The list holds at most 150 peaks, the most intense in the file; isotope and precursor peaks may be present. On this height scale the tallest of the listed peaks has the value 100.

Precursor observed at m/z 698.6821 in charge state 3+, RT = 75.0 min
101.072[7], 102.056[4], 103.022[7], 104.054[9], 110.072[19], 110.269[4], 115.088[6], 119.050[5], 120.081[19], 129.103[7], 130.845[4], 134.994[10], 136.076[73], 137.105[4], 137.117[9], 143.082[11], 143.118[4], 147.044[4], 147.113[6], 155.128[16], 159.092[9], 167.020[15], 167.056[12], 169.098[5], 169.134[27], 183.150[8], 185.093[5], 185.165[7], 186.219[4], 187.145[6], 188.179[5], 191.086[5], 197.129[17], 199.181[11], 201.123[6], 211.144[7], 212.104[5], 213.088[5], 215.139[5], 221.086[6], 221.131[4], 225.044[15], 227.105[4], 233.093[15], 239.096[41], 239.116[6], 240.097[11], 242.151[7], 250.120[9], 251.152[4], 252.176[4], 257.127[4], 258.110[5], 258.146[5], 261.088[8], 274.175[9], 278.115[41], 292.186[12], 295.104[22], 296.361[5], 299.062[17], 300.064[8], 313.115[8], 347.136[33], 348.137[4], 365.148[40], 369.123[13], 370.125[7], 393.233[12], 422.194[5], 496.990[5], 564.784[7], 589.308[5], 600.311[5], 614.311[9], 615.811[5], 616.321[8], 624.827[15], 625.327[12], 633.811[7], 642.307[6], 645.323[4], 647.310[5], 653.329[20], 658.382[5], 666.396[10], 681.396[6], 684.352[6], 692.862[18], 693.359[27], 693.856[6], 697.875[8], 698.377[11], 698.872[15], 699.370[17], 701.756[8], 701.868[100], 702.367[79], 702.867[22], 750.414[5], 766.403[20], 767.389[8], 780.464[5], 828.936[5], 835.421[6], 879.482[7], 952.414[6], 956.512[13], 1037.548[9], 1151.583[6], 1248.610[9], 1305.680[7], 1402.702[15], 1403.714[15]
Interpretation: YNSMPVPGPNGTILMETHK(+8)
P(correct): 99%
Mods: a heavy SILAC label on K19 | Theoretical neutral mass: 2093.0165 Da | Explained intensity: 55% | Source protein: High affinity copper uptake protein 1 (SLC31A1, O15431) | Organism: Homo sapiens | Measured neutral mass: 2093.024 Da
Annotated peaks:
155.13,y1
292.19,y2
393.23,y3
653.33,y5
766.40,y6
879.48,y7
1037.55,y9
1151.58,y10
624.83,y11^2
1305.68,y12
1402.70,y13
701.87,y13^2
278.12,b2
365.15,b3
137.12,y1-H2O
274.18,y2-H2O
615.81,y11-H2O^2
616.32,y11-NH3^2
692.86,y13-H2O^2
693.36,y13-NH3^2
261.09,b2-NH3
347.14,b3-H2O
250.12,a2
169.13,internal-PV-CO
187.15,internal-TI-CO
197.13,internal-PV
212.10,internal-PN
215.14,internal-TI
239.12,internal-TH
102.06,imm. E
104.05,imm. M
110.07,imm. H
136.08,imm. Y
348.14,b3-H2O 13C
625.33,y11^2 13C
693.86,y13-NH3^2 13C
702.37,y13^2 13C
702.87,y13^2 13C2
1403.71,y13 13C

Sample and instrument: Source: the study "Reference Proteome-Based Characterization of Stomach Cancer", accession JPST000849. organism=Homo sapiens. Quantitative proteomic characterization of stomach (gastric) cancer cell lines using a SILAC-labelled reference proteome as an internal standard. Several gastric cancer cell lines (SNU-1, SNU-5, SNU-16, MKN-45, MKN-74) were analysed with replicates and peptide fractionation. Conditions of this sample: strain: SNU-16; material: cells; health: stomach cancer; fraction: fraction 6. The peptides result from digestion with trypsin. Fragmentation by HCD; spectra measured on Q Exactive.